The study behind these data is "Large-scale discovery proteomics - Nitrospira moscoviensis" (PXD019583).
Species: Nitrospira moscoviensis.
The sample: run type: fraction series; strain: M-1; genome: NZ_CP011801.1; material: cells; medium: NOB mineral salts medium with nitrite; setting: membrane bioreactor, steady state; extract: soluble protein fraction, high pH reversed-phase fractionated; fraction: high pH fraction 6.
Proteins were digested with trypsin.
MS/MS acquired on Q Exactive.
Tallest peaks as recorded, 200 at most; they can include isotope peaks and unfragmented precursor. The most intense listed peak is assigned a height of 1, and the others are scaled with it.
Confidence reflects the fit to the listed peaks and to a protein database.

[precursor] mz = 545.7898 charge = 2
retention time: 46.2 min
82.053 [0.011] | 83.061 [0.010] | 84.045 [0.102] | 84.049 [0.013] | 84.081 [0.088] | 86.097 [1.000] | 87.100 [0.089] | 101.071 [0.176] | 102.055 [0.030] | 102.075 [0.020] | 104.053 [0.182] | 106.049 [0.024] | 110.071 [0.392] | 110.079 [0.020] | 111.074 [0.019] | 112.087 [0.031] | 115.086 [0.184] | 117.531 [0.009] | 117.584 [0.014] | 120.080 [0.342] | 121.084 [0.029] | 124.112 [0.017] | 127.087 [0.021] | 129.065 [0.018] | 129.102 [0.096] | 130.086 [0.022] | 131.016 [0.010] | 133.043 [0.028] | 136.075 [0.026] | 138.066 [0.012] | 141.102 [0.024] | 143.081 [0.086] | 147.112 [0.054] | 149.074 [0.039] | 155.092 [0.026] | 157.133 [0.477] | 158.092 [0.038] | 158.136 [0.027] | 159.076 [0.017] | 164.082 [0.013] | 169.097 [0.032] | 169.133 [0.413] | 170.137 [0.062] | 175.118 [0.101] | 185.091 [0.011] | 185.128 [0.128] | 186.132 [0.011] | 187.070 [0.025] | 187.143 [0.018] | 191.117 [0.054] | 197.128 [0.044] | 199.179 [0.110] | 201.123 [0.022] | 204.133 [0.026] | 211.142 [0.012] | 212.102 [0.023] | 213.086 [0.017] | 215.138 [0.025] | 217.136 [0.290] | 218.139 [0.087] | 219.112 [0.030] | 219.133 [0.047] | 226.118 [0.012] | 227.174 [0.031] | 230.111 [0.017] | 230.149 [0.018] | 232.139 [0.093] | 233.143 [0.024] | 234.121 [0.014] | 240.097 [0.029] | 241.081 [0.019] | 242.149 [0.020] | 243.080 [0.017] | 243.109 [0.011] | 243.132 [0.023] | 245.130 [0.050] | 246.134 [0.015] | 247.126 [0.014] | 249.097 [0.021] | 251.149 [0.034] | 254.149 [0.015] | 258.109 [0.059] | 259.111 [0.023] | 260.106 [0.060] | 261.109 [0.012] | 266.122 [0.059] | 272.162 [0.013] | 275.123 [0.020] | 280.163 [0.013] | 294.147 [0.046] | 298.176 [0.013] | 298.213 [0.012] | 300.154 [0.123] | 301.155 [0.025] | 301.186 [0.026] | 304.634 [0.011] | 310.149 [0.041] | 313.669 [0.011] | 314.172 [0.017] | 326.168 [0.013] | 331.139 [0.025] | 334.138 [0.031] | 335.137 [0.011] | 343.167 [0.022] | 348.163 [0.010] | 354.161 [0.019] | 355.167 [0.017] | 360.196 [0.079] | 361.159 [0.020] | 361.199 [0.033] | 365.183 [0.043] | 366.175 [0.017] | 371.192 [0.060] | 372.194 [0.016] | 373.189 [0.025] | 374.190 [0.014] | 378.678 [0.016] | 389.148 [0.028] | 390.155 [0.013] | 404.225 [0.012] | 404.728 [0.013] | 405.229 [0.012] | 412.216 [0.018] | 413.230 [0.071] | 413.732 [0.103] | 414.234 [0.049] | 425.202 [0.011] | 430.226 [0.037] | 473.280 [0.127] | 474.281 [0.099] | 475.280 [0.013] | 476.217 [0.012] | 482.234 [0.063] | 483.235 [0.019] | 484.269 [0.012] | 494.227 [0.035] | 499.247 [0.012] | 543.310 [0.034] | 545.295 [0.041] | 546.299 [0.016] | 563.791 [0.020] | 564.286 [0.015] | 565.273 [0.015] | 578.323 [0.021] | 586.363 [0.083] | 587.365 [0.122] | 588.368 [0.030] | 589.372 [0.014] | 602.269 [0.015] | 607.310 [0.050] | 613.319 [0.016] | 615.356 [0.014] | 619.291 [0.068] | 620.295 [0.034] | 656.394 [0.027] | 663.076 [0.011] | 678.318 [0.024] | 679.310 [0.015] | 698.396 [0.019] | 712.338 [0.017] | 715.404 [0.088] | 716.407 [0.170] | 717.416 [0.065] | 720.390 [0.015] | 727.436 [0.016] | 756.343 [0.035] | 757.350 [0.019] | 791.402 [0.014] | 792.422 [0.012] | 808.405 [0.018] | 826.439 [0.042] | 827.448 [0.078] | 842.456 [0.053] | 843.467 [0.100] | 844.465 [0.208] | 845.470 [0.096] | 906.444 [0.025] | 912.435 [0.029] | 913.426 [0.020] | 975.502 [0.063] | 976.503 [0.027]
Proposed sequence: AIDALIEAM(ox)K (prob. 0.99)
Modifications: oxidation on M9; Elemental formula: C47H83N11O16S; Error: -8.2 ppm; Matched intensity: 31%; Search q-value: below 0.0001; Protein: HEAT repeat domain-containing protein (NITMOv2_4500, A0A0K2GJ22); Taxon: Nitrospira moscoviensis; Neutral mass: 1089.565 Da; Stretches of unproven order: A1-I2
Identified fragments:
* 84.045 = Imm-E-H2O
* 84.081 = Imm-K-NH3
* 86.097 = Imm-L/I
* 87.100 = Imm-L/I M+1
* 102.055 = Imm-E
* 104.053 = Imm-M
* 129.102 = y1-H2O
* 130.086 = y1-NH3
* 147.112 = y1
* 157.133 = a2
* 158.136 = a2 M+1
* 185.128 = b2
* 186.132 = b2 M+1
* 230.149 = y2-CH4SO
* 272.162 = a3
* 294.147 = y2
* 298.213 = int ALI
* 300.154 = b3
* 301.155 = b3 M+1
* 301.186 = y3-CH4SO
* 314.172 = int IEA
* 365.183 = y3
* 371.192 = b4
* 372.194 = b4 M+1
* 430.226 = y4-CH4SO
* 476.217 = y4-H2O
* 484.269 = b5
* 494.227 = y4
* 543.310 = y5-CH4SO
* 607.310 = y5
* 656.394 = y6-CH4SO
* 720.390 = y6
* 727.436 = y7-CH4SO
* 842.456 = y8-CH4SO